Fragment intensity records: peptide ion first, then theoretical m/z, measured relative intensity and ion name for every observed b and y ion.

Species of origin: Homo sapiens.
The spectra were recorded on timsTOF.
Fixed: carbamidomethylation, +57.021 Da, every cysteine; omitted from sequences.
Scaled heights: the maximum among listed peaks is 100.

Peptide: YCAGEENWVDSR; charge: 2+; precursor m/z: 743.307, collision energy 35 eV
```text
[262.151,44] [y2]
[324.101,83] [b2]
[377.178,19] [y3]
[395.138,36] [b3]
[476.246,37] [y4]
[581.202,64] [b5]
[662.326,100] [y5]
[710.245,43] [b6]
[776.369,36] [y6]
[824.288,39] [b7]
[905.411,53] [y7]
[1010.367,32] [b8]
[1034.454,27] [y8]
[1091.475,27] [y9]
[1162.512,89] [y10]
```

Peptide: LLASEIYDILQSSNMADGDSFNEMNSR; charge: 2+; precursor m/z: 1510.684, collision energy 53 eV
```text
[262.151,59] [y2]
[376.194,51] [y3]
[514.287,26] [b5]
[750.320,45] [y6]
[897.388,49] [y7]
[905.461,33] [b8]
[984.420,52] [y8]
[1018.546,64] [b9]
[1131.630,54] [b10]
[1156.469,100] [y10]
[1259.688,58] [b11]
[1271.496,50] [y11]
[1342.533,51] [y12]
```

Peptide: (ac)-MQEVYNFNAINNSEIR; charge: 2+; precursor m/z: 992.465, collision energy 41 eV
```text
[288.203,94] [y2]
[302.117,52] [b2]
[417.246,100] [y3]
[431.159,46] [b3]
[504.278,66] [y4]
[530.228,95] [b4]
[618.321,41] [y5]
[693.291,65] [b5]
[732.363,64] [y6]
[807.334,41] [b6]
[845.448,76] [y7]
[916.485,70] [y8]
[954.403,44] [b7]
[1030.528,34] [y9]
[1068.446,46] [b8]
[1139.483,25] [b9]
[1177.596,46] [y10]
[1291.639,49] [y11]
[1454.702,34] [y12]
[1682.813,38] [y14]
```

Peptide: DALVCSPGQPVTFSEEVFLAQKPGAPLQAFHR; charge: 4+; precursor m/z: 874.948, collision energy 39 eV
```text
[300.155,100] [b3]
[312.178,25] [y2]
[399.224,64] [b4]
[459.246,18] [y3]
[530.283,15] [y4]
[547.299,10] [y10^2]
[559.254,44] [b5]
[611.346,32] [y11^2]
[646.286,19] [b6]
[675.375,24] [y12^2]
[710.894,59] [y13^2]
[767.436,47] [y14^2]
[771.426,24] [y6]
[800.361,23] [b8]
[840.970,38] [y15^2]
[868.479,20] [y7]
[928.419,59] [b9]
[955.026,46] [y17^2]
[1019.547,24] [y18^2]
[1063.063,35] [y19^2]
[1093.590,21] [y10]
[1124.541,17] [b11]
[1136.597,68] [y20^2]
[1187.121,27] [y21^2]
[1221.685,24] [y11]
[1225.588,10] [b12]
[1285.182,50] [y23^2]
[1426.248,18] [y26^2]
[1469.764,32] [y27^2]
[1680.933,17] [y15]
```

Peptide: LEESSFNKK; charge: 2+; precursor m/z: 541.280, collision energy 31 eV
```text
[243.134,65] [b2]
[372.177,24] [b3]
[389.251,31] [y3]
[536.319,32] [y4]
[623.351,14] [y5]
[693.309,17] [b6]
[710.383,100] [y6]
[807.352,40] [b7]
[839.426,97] [y7]
[935.447,23] [b8]
[968.468,64] [y8]
```

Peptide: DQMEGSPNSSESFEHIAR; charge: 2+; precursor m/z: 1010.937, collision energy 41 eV
```text
[359.240,100] [y3]
[496.299,41] [y4]
[561.197,46] [b5]
[648.229,73] [b6]
[859.442,52] [y7]
[988.485,30] [y8]
[1373.644,70] [y12]
```

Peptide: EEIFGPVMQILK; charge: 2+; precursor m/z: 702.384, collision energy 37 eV
```text
[259.092,95] [b2]
[260.197,18] [y2]
[372.177,34] [b3]
[373.281,19] [y3]
[501.340,21] [y4]
[519.245,15] [b4]
[576.266,19] [b5]
[632.380,49] [y5]
[731.448,5] [y6]
[772.388,10] [b7]
[828.501,65] [y7]
[885.523,100] [y8]
[1032.591,65] [y9]
[1144.571,6] [b10]
[1145.675,20] [y10]
```

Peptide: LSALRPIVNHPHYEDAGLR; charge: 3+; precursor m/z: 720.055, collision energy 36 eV
```text
[416.262,24] [y4]
[480.730,67] [y8^2]
[529.257,48] [y9^2]
[531.289,41] [y5]
[541.346,24] [b5]
[551.330,37] [b10^2]
[597.786,41] [y10^2]
[599.856,25] [b11^2]
[654.808,62] [y11^2]
[660.331,43] [y6]
[809.410,100] [y14^2]
[823.394,25] [y7]
[850.551,11] [b8]
[871.952,67] [b15^2]
[960.453,25] [y8]
[964.594,31] [b9]
[1057.506,19] [y9]
[1101.653,12] [b10]
[1194.565,14] [y10]
```

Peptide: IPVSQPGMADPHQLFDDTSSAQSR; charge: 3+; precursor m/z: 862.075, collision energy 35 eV
```text
[390.210,52] [y3]
[525.303,58] [b5]
[615.800,62] [b12^2]
[635.311,44] [y6]
[679.830,36] [b13^2]
[736.358,20] [y7]
[736.372,31] [b14^2]
[794.871,100] [y14^2]
[851.385,61] [y8]
[881.455,18] [b9]
[975.457,53] [b18^2]
[996.482,42] [b10]
[1030.461,50] [y19^2]
[1094.490,45] [y20^2]
[1113.481,35] [y10]
[1138.006,42] [y21^2]
[1226.565,22] [y11]
[1230.594,28] [b12]
```